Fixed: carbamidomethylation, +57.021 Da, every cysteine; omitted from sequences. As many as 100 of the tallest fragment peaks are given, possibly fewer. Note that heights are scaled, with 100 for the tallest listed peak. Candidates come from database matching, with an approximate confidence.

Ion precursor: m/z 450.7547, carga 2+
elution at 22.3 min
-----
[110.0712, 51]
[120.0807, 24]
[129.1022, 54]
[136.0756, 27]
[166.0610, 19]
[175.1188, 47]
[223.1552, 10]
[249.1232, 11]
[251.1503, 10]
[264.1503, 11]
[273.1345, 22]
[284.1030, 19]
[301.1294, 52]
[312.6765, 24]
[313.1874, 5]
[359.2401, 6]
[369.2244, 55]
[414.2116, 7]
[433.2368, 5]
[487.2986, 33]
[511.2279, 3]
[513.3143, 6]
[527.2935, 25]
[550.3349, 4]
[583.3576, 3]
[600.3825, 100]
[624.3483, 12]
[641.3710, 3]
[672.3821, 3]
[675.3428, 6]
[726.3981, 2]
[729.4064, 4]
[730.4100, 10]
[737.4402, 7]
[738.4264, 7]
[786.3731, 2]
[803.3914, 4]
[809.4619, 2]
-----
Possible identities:
* YHLQALR, 99%
Error: -3.2 ppm | Organism: Homo sapiens | Residues whose order the peaks leave open: A5-L6
Assignments:
175.1188 → y1 +R
359.2401 → y3 +AL
487.2986 → y4 +Q
600.3825 → y5 +L
737.4402 → y6 +H
369.2244 → y6 2+
301.1294 → b2 +YH
414.2116 → b3 +L
726.3981 → b6 +QAL
583.3576 → y5-NH3
273.1345 → a2
223.1552 → HL-CO internal
251.1503 → HL internal
313.1874 → LQA internal
110.0712 → imm. H
136.0756 → imm. Y

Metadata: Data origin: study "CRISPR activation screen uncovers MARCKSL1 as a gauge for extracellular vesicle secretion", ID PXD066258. The analysed material came from Homo sapiens. Protease for the digest: trypsin. Dissociation method: HCD.